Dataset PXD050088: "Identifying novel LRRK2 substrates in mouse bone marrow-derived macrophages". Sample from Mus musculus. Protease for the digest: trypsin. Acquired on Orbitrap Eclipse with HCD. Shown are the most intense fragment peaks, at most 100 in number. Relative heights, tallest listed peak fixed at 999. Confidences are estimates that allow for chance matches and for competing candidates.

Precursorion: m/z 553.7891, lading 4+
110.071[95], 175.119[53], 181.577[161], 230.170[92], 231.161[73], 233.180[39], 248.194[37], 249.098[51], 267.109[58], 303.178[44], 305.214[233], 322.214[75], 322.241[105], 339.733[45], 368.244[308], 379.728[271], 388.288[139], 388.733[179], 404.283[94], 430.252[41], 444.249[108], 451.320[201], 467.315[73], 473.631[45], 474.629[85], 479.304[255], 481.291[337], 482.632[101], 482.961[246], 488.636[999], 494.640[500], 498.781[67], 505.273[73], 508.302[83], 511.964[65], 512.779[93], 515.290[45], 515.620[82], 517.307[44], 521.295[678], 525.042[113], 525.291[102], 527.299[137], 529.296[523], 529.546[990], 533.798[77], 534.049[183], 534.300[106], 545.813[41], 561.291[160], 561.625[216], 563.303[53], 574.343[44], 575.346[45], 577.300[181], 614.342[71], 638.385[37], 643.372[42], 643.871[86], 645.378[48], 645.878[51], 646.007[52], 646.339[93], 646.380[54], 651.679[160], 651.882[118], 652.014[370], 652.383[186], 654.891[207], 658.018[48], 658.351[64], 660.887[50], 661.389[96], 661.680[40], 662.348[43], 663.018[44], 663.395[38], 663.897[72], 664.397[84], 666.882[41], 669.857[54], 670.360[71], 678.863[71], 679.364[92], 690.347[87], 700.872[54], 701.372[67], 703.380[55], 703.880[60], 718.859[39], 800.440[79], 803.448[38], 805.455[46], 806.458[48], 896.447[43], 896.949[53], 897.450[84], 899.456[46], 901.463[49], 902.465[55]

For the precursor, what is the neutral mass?
With 1.00728 as the proton mass, (m/z − 1.00728) × 4 = 2211.127 Da.

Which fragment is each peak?
immonium H (110.07), b(1)++ (231.16), intact tag (305.21), b(3)-H3PO4++ (322.21), y(3)++ (368.24), b(4)-H3PO4++ (379.73), b(5)-H3PO4++ (444.25), y(1) (451.32), y(5)++ (481.29), b(6)-H3PO4++ (512.78), precursor-H3PO4++++ (529.30), precursor-H3PO4++++ 13C (529.55), y(6)++ (545.81), b(7)-H3PO4++ (577.30), y(7)++ (614.34), y(8)-H2O++ (669.86), y(8)-H2O++ 13C (670.36), y(8)++ (678.86), y(8)++ 13C (679.36), b(9)-H3PO4++ (690.35)

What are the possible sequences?
1) [+304.2071]-RLS[+79.9663]DEHEPEQRK[+304.2071] | very high

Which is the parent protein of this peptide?
Lariat debranching enzyme (Dbr1, Q923B1), residues 518 to 529.